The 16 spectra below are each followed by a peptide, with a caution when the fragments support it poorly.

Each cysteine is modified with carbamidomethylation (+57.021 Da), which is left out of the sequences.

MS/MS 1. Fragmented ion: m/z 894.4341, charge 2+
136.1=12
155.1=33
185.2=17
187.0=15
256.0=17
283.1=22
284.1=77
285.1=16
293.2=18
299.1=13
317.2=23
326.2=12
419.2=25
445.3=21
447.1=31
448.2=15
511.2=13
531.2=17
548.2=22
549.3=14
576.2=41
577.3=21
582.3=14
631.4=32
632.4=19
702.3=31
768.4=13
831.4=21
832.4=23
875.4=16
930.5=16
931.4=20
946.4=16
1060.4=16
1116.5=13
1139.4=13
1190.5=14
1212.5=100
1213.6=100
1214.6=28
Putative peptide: PGEYEPGQVEAWQGLK - very high, 99%
Peaks accounted for:
| m/z | ion |
|---|---|
| 136.1 | imm(Y) |
| 155.1 | b(2) |
| 256.0 | a(3) |
| 284.1 | b(3) |
| 299.1 | y(3)-18 |
| 317.2 | y(3) |
| 419.2 | a(4) |
| 445.3 | y(4) |
| 447.1 | b(4) |
| 548.2 | a(5) |
| 576.2 | b(5) |
| 631.4 | y(5) |
| 702.3 | y(6) |
| 831.4 | y(7) |
| 930.5 | y(8) |
| 1212.5 | y(11) |

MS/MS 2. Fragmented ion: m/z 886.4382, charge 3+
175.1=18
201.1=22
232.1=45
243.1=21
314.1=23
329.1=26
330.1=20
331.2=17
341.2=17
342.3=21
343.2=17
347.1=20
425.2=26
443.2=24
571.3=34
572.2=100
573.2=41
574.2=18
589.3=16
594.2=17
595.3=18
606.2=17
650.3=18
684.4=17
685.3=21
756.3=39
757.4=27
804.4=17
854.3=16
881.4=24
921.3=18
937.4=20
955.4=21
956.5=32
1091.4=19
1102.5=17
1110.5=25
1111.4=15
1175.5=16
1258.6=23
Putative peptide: SILEIGMFTGYSALAM(ox)AEALPQN(deam)GR - moderate, 75%; alternatively SILEIGM(ox)FTGYSALAMAEALPQN(deam)GR - very low, 15%
The site of the modification is ambiguous.
Peaks accounted for, assuming the first:
| m/z | ion |
|---|---|
| 175.1 | y(1) |
| 201.1 | b(2) |
| 232.1 | y(2) |
| 314.1 | b(3) |
| 329.1 | y(3)-18 |
| 347.1 | y(3) |
| 425.2 | b(4)-18 |
| 443.2 | b(4) or y(8)^2 |
| 572.2 | y(5) |
| 573.2 | y(5)+i |
| 595.3 | b(6)-18 |
| 650.3 | b(12)^2 |
| 685.3 | y(6) |
| 756.3 | y(7) |
| 956.5 | y(9) |

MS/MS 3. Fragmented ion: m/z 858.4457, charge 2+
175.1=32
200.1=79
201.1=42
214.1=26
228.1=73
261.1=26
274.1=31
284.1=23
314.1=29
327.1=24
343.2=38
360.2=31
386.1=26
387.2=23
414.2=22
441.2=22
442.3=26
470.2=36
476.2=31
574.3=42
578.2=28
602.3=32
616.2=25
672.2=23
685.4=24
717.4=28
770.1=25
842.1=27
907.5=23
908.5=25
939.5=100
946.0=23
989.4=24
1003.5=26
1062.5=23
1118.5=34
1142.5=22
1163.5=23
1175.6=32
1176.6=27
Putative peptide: NIVDVGGGDATN(deam)SIALAK - high, 85%
Peaks accounted for:
| m/z | ion |
|---|---|
| 200.1 | a(2) |
| 228.1 | b(2) |
| 314.1 | y(3)-17 |
| 327.1 | b(3) |
| 414.2 | a(4) |
| 442.3 | b(4) |
| 602.3 | y(6) |
| 717.4 | y(7) |
| 1118.5 | y(12) |
| 1175.6 | y(13) |
| 1176.6 | y(13)+i |

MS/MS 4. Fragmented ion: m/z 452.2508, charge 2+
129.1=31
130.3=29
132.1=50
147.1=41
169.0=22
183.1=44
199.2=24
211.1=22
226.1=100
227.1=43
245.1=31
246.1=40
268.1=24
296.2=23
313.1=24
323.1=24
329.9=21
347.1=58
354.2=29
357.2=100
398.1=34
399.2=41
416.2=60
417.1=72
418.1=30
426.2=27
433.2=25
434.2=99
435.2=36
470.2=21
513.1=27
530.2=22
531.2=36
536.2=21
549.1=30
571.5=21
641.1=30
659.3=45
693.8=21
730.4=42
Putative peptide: QAFSPQLL - very high, 98%
Peaks accounted for:
| m/z | ion |
|---|---|
| 132.1 | y(1) |
| 245.1 | y(2) |
| 347.1 | b(3) |
| 416.2 | b(4)-18 |
| 434.2 | b(4) |
| 435.2 | b(4)+i |
| 470.2 | y(4) |
| 531.2 | b(5) |
| 659.3 | b(6) |

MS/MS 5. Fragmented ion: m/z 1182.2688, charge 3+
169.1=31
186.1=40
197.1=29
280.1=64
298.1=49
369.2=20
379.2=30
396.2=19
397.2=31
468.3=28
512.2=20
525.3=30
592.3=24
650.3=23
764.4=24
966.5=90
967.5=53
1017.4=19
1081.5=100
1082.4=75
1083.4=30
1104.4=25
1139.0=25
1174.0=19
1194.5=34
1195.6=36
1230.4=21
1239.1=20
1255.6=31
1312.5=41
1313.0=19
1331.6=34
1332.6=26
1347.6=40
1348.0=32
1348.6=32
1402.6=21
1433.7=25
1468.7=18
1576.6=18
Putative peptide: NVPVTVAGIAFLSGGQSIEQSSAHLN(deam)AMNALFGSR - high, 85%
Peaks accounted for:
| m/z | ion |
|---|---|
| 186.1 | a(2) |
| 197.1 | b(2)-17 |
| 592.3 | b(6)-18 |
| 650.3 | y(6) |
| 764.4 | y(7) |
| 966.5 | y(9) |
| 967.5 | y(9)+i |
| 1017.4 | y(19)^2 |
| 1081.5 | y(10) |
| 1082.4 | y(10)+i |
| 1139.0 | y(22)^2 |
| 1194.5 | y(11) |
| 1239.1 | y(24)^2 |
| 1312.5 | y(25)^2 |
| 1331.6 | y(12) |
| 1332.6 | y(12)+i |
| 1347.6 | y(26)^2 |
| 1402.6 | y(13) |
| 1468.7 | y(29)^2 |
| 1576.6 | y(15) |

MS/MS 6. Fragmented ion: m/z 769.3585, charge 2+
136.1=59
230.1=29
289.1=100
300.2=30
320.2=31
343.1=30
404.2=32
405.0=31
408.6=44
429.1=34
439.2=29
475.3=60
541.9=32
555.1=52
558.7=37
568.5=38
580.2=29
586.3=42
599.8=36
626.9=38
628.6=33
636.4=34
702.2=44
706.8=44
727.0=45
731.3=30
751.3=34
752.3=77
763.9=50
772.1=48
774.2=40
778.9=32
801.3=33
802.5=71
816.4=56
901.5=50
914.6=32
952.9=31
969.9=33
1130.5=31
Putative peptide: DEYSELVNIAN(deam)NR - high, 95%; alternatively DEYSELVNIANN(deam)R - very low, 5%
The site of the modification is ambiguous.
Peaks accounted for, assuming the first:
| m/z | ion |
|---|---|
| 136.1 | imm(Y) |
| 289.1 | y(2) |
| 404.2 | y(3) |
| 475.3 | y(4) |
| 702.2 | y(6) |
| 801.3 | y(7) |
| 914.6 | y(8) |
| 1130.5 | y(10) |

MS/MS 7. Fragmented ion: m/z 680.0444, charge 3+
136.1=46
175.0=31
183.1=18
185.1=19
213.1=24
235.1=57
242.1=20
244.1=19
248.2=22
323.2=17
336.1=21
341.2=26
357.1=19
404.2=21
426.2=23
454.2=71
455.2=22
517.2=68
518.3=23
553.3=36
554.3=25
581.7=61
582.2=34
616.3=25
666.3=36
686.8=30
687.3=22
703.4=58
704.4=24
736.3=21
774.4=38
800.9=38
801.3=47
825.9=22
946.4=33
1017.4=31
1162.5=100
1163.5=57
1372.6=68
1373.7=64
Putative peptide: IPGSVLVPLPDIEQGPGVTK with a sodium ion in place of a proton (+21.982 Da) (unlocalised) - low, 40%
Peaks accounted for:
| m/z | ion |
|---|---|
| 183.1 | a(2) |
| 248.2 | y(2) |
| 404.2 | y(4) |
| 426.2 | a(5) |
| 454.2 | b(5) |
| 455.2 | b(5)+i |
| 581.7 | y(11)^2 |
| 666.3 | b(7) |
| 686.8 | y(13)^2 |
| 736.3 | y(14)^2 |
| 946.4 | b(19)^2 |
| 1162.5 | y(11) |
| 1163.5 | y(11)+i |
| 1372.6 | y(13) |
| 1373.7 | y(13)+i |

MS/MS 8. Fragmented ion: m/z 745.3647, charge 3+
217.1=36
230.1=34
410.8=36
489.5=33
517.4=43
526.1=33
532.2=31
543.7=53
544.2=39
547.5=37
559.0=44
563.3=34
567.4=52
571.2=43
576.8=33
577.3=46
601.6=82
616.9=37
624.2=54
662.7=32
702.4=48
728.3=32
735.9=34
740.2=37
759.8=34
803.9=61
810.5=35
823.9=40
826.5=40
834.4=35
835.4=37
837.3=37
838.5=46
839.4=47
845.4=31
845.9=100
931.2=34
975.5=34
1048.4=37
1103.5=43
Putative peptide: DNSEVGDN(deam)SLVQHPNRPLNK - moderate, 80%
Peaks accounted for:
| m/z | ion |
|---|---|
| 230.1 | b(2) |
| 702.4 | y(12)^2 |
| 759.8 | y(13)^2 |
| 838.5 | y(7) |
| 845.9 | y(15)^2 |
| 931.2 | b(17)^2 |
| 975.5 | y(8) |
| 1103.5 | y(9) |

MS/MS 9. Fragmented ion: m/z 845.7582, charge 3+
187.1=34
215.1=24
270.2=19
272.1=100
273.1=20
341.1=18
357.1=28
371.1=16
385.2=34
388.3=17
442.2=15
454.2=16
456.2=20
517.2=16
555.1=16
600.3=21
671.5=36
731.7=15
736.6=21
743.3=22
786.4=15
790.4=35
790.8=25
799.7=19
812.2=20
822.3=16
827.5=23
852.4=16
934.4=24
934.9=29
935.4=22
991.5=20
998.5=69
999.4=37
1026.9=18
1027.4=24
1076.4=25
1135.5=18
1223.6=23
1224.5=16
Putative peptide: DVGIVAISSNN(deam)IESHPDDAPDKLK - low, 50%; alternatively DVGIVAISSN(deam)NIESHPDDAPDKLK - very low, 35%
The site of the modification is ambiguous.
Peaks accounted for, assuming the first:
| m/z | ion |
|---|---|
| 187.1 | a(2) |
| 215.1 | b(2) |
| 272.1 | b(3) |
| 371.1 | y(3)-17 |
| 385.2 | b(4) |
| 388.3 | y(3) |
| 456.2 | a(5) |
| 600.3 | y(5) |
| 671.5 | y(6) |
| 786.4 | y(7) |
| 790.4 | y(14)^2 |
| 934.9 | y(17)^2 |
| 991.5 | y(18)^2 |
| 998.5 | y(9) |
| 999.4 | y(9)+i |
| 1026.9 | y(19)^2 |
| 1076.4 | y(20)^2 |
| 1135.5 | y(10) |

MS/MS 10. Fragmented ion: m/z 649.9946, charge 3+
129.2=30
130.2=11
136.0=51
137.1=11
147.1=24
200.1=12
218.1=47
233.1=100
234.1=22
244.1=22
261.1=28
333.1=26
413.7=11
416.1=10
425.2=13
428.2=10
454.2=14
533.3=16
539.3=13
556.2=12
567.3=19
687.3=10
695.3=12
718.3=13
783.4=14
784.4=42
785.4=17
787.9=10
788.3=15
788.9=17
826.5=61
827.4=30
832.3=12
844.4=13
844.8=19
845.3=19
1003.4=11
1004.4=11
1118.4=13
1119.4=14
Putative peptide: FIIGVGDKDGYSYSLN(deam)AK - very high, 99%
Peaks accounted for:
| m/z | ion |
|---|---|
| 129.2 | y(1)-18 |
| 136.0 | imm(Y) |
| 147.1 | y(1) |
| 200.1 | y(2)-18 |
| 218.1 | y(2) |
| 233.1 | a(2) |
| 261.1 | b(2) |
| 333.1 | y(3) |
| 416.1 | y(11)^3 or b(8)^2 |
| 428.2 | y(4)-18 |
| 533.3 | y(5) |
| 783.4 | y(7) |
| 788.3 | y(15)^2 |
| 844.8 | y(16)^2 |
| 1003.4 | y(9) |
| 1118.4 | y(10) |

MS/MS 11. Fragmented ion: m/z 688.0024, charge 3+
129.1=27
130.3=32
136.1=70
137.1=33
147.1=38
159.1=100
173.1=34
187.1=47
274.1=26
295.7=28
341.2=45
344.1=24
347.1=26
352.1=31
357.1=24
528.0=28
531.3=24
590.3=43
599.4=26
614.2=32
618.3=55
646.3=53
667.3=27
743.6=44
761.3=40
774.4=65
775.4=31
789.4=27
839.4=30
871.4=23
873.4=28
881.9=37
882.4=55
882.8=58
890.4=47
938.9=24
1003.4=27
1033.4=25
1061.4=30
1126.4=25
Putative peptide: SVISADSSGSFIDGAGLESLK and a sodium ion in place of a proton (+21.982 Da), position not fixed by the fragments - low, 40%
Peaks accounted for:
| m/z | ion |
|---|---|
| 129.1 | y(1)-18 |
| 147.1 | y(1) |
| 159.1 | a(2) |
| 187.1 | b(2) |
| 295.7 | y(5)^2 |
| 347.1 | y(3) |
| 646.3 | y(6) |
| 774.4 | y(8) |
| 775.4 | y(8)+i |
| 871.4 | y(9)-18 |
| 873.4 | y(18)-17^2 or y(18)-18^2 |
| 882.4 | y(18)^2 |
| 938.9 | y(19)^2 |

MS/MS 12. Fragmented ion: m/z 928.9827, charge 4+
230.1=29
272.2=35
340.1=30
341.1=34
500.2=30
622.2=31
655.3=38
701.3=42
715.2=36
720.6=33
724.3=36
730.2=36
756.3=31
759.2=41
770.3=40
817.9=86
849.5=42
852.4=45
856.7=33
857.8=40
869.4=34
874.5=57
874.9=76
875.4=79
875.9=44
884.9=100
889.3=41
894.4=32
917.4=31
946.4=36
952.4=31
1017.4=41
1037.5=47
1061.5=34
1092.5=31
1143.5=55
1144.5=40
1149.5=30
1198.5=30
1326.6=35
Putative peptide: LGVVGSQGTLIFDETSETQPLVIQHGHLEYLSSR as its M+2 isotope - low, 60%
Peaks accounted for:
| m/z | ion |
|---|---|
| 720.6 | y(12)^2 |
| 1061.5 | y(9) |
| 1198.5 | y(10) |
| 1326.6 | y(11) |

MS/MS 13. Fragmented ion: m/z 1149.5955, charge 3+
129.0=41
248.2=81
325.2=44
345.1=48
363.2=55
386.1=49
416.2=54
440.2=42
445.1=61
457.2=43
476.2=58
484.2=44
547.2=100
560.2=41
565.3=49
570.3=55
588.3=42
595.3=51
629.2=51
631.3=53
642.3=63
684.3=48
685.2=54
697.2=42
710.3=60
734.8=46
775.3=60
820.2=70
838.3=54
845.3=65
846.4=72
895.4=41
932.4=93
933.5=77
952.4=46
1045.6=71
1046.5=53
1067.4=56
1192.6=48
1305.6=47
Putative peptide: TDKAPEPVGPYNQAIAATGQMLFISGQIAIDTK as its M+1 isotope - very high, 99%
Peaks accounted for:
| m/z | ion |
|---|---|
| 248.2 | y(2) |
| 345.1 | b(3) |
| 363.2 | y(3) |
| 416.2 | b(4) |
| 476.2 | y(4) |
| 547.2 | y(5) |
| 642.3 | b(6) |
| 734.8 | b(14)^2 |
| 838.3 | b(8) |
| 845.3 | y(8) |
| 895.4 | b(9) |
| 932.4 | y(9) |
| 1045.6 | y(10) |
| 1046.5 | y(10)+i |
| 1192.6 | y(11) |
| 1305.6 | y(12) |

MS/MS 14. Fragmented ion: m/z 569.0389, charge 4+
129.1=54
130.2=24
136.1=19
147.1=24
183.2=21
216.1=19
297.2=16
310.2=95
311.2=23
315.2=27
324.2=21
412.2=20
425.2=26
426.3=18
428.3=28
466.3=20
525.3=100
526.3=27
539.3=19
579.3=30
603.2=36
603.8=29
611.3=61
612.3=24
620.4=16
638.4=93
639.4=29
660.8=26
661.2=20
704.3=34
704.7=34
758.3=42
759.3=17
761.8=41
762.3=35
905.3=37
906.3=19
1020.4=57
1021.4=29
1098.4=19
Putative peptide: SKVPILLDSN(deam)GKDFFGEDYK - high, 90%
Peaks accounted for:
| m/z | ion |
|---|---|
| 129.1 | y(1)-18 |
| 136.1 | imm(Y) |
| 147.1 | y(1) |
| 216.1 | b(2) |
| 297.2 | b(3)-18 |
| 310.2 | y(2) |
| 315.2 | b(3) |
| 412.2 | b(4) |
| 425.2 | y(3) |
| 525.3 | b(5) |
| 526.3 | b(5)+i |
| 603.2 | y(10)^2 |
| 611.3 | y(5) |
| 612.3 | y(5)+i |
| 620.4 | b(6)-18 |
| 638.4 | b(6) |
| 639.4 | b(6)+i |
| 660.8 | y(11)^2 |
| 704.7 | y(12)^2 |
| 758.3 | y(6) |
| 759.3 | y(6)+i |
| 761.8 | y(13)^2 |
| 905.3 | y(7) |
| 906.3 | y(7)+i |
| 1020.4 | y(8) |
| 1021.4 | y(8)+i |

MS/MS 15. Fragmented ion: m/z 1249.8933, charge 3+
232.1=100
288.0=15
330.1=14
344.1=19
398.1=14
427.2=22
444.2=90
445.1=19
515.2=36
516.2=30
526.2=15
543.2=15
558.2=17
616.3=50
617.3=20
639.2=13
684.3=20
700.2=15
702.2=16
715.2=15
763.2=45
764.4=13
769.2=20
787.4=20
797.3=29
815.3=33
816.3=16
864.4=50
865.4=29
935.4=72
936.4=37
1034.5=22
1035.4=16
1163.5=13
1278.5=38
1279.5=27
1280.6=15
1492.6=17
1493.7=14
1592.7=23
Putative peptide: EDLN(deam)GDGIINEGEQDIDGDGVVDVDEVATFTAPDGR - low, 40%
Peaks accounted for:
| m/z | ion |
|---|---|
| 232.1 | y(2) |
| 330.1 | a(3) or y(3)-17 |
| 427.2 | y(4)-17 |
| 444.2 | y(4) |
| 515.2 | y(5) |
| 616.3 | y(6) |
| 617.3 | y(6)+i |
| 702.2 | b(7) |
| 763.2 | y(7) |
| 764.4 | y(7)+i |
| 787.4 | a(8) or y(15)-18^2 |
| 797.3 | b(8)-18 |
| 815.3 | b(8) |
| 816.3 | b(8)+i |
| 864.4 | y(8) |
| 865.4 | y(8)+i |
| 935.4 | y(9) |
| 936.4 | y(9)+i |
| 1034.5 | y(10) |
| 1035.4 | y(10)+i |
| 1163.5 | y(11) |
| 1278.5 | y(12) |
| 1279.5 | y(12)+i |
| 1492.6 | y(14) |
| 1493.7 | y(14)+i |

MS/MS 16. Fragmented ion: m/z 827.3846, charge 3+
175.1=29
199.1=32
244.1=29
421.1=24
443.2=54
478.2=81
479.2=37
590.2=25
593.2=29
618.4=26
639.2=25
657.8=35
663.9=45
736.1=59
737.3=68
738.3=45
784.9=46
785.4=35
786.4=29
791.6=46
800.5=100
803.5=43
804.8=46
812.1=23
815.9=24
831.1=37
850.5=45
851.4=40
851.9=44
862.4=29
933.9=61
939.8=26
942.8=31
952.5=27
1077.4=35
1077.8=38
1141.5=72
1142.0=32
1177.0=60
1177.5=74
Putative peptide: KAQTGEPFEFDQETLGSDGVFR with a sodium ion in place of a proton (+21.982 Da); the site is not settled - high, 90%
Peaks accounted for:
| m/z | ion |
|---|---|
| 175.1 | y(1) |
| 421.1 | y(3) |
| 478.2 | y(4) |
| 593.2 | y(5) |
| 736.1 | y(13)^2 |
| 737.3 | y(7) |
| 800.5 | y(14)^2 |
| 815.9 | b(14)^2 |
| 850.5 | y(8) |
| 1077.4 | y(19)^2 |
| 1141.5 | y(20)^2 |
| 1177.0 | y(21)^2 |

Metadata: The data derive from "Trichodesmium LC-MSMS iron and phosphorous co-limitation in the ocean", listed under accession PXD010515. Species of origin: Trichodesmium erythraeum IMS101. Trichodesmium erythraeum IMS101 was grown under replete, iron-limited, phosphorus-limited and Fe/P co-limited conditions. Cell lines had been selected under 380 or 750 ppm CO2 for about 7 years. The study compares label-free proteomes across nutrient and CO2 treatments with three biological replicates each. The sample: strain: IMS101. For digestion, trypsin was used. MS instrument: Orbitrap Fusion. Fragment tolerance: 0.5 m/z.